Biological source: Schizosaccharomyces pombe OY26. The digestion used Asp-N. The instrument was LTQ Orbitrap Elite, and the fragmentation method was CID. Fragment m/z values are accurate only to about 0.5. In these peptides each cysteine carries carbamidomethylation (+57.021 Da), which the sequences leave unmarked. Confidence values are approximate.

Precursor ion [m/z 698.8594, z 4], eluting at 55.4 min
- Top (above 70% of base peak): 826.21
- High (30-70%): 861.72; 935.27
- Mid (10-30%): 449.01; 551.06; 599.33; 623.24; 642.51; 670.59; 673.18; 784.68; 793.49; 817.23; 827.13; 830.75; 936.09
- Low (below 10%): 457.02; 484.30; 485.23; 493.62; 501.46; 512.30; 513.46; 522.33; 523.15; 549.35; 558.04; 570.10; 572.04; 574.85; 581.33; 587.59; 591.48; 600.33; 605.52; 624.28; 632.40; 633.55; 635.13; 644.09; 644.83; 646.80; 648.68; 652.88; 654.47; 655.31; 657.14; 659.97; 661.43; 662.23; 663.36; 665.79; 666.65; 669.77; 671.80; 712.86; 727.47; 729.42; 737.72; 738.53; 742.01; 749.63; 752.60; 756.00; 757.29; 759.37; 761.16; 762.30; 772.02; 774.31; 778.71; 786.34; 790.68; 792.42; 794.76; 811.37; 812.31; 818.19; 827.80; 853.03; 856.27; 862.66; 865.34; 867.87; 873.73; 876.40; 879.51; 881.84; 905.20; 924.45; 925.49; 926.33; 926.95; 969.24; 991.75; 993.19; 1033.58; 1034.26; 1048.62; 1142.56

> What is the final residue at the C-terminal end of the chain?
Residue: arginine (R).

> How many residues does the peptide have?
Its length is 23 residues.

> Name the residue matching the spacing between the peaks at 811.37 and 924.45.
Subtraction gives 113.08, which matches the residue mass of leucine or isoleucine (L/I) (113.08).

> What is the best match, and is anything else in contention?
DSTHEKLIFAPSRYQYEKSSLHR (secure, 99%)

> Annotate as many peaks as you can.
  826.21 y13(2+)
  935.27 y15(2+)
  861.72 y14(2+)
  599.33 y5
  830.75 y20(3+)
  793.49 b7-18
  551.06 y13(3+)
  873.73 b22(3+)
  570.10 b5
  727.47 y6
  811.37 b7
  924.45 b8
  600.33 y5 iso1
  812.31 b7 iso1
  512.30 y4
  925.49 b8 iso1
  1142.56 b10